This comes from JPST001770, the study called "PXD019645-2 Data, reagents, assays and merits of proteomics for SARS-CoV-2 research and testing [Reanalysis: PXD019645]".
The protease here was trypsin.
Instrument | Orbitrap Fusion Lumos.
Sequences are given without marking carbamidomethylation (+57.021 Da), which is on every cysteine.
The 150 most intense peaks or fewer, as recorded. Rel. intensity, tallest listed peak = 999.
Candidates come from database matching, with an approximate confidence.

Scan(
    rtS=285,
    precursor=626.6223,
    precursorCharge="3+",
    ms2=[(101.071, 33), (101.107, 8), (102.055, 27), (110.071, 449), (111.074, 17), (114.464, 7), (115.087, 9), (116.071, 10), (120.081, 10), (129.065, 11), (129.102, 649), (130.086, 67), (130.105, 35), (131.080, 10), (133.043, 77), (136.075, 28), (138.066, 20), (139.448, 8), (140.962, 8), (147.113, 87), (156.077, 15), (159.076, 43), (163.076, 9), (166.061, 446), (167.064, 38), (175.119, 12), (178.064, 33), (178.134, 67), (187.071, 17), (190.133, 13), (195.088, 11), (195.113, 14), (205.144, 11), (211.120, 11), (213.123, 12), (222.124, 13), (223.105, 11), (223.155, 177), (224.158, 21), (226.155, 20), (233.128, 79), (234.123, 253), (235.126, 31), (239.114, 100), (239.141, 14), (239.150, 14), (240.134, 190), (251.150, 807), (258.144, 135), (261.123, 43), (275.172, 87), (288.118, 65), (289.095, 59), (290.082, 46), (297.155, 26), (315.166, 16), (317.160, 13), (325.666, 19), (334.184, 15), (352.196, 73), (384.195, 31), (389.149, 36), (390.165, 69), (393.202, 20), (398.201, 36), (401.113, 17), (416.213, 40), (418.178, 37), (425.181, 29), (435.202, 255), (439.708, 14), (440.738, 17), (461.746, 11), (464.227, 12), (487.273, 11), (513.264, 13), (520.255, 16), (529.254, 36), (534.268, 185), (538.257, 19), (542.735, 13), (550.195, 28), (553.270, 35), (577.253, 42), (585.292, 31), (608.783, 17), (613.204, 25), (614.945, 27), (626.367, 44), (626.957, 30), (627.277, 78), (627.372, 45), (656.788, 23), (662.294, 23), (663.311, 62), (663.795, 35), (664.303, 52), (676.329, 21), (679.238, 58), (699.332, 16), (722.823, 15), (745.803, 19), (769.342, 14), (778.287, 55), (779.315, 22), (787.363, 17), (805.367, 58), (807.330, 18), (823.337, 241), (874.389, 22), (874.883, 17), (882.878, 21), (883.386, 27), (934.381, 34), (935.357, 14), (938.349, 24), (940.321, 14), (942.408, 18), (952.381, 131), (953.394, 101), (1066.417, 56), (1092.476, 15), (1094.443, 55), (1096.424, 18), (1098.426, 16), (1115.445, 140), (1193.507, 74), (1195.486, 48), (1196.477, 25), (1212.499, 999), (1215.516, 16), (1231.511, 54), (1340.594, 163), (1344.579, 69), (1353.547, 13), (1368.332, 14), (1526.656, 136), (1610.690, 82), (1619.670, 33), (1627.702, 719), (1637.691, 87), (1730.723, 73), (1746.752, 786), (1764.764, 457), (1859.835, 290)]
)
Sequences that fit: {"IHTGEKPYECEVCQK": 0.99}
Modifications: only the fixed ones
Formula: C79H124N22O27S2
Mass error: +0.2 ppm
Explained intensity: 71%
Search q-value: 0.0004
Peak annotations:
ion	m/z
y9	1212.499
b2	251.150
y14-H2O	1746.752
y13	1627.702
y1-H2O	129.102
y14	1764.764
immonium H	110.071
y3	435.202
y6	823.337
y4	534.268
a2	223.155
y10	1340.594
y8	1115.445
y12	1526.656
y2-NH3	258.144
y7	952.381
int HT	239.114
y2	275.172
y1	147.113
y13-NH3	1610.690
int PY-CO	233.128
immonium C(cam)	133.043
b3	352.196
b11	1344.579
int PYE	390.165
y1-NH3	130.086
int TGE	288.118
y5	663.311
int CQ	289.095
int PYECE	679.238
int EC	290.082
int PY	261.123
int TG	159.076
int TGEK	416.213
y3-NH3	418.178
int CEV	389.149
b11-H2O^2	663.795
y1-H2O+i	130.105
immonium Q	101.071
int PYEC	550.195
immonium Y	136.075
y14^2+i	883.386
immonium E	102.055
int GEK-H2O	297.155
a2+i	224.158
y14^2	882.878
int KP	226.155
b5	538.257
int GE	187.071
immonium H+i	111.074
int GEK	315.166
b5-H2O	520.255
y8-NH3	1098.426
b3-H2O	334.184
y7-NH3	935.357
int HT-CO	211.120
int TG-CO	131.080
immonium K	101.107